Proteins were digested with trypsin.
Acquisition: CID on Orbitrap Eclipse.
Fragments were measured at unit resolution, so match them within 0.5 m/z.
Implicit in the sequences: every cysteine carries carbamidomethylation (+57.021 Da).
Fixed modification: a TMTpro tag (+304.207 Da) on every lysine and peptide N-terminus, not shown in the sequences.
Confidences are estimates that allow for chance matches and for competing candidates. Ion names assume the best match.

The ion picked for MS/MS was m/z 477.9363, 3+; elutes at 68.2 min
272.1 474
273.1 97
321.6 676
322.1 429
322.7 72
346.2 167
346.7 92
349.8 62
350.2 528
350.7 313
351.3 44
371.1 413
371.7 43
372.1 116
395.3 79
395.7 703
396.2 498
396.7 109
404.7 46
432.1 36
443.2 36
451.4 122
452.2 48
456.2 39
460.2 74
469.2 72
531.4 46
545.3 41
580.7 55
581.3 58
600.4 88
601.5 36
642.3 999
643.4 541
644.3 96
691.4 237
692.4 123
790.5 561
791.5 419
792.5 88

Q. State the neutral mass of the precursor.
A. 1430.787 Da, which is the difference m/z − 1.00728 multiplied by 3.

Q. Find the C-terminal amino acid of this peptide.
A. Arginine (R).

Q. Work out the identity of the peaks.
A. 272.1 (y2); 321.6 (y6 2+); 346.2 (b3 2+); 371.1 (y7 2+); 451.4 (y8 2+); 456.2 (y4-H2O); 531.4 (b2); 545.3 (y5); 642.3 (y6); 643.4 (y6 isotope); 691.4 (b3); 692.4 (b3 isotope); 790.5 (b4)

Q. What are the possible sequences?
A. LLCVPASDPR (almost certain)

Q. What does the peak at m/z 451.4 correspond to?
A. The signal at m/z 451.4 corresponds to y8 2+, namely the last 8 residues (CVPASDPR), charge 2+.

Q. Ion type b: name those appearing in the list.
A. b2, b3 and b4.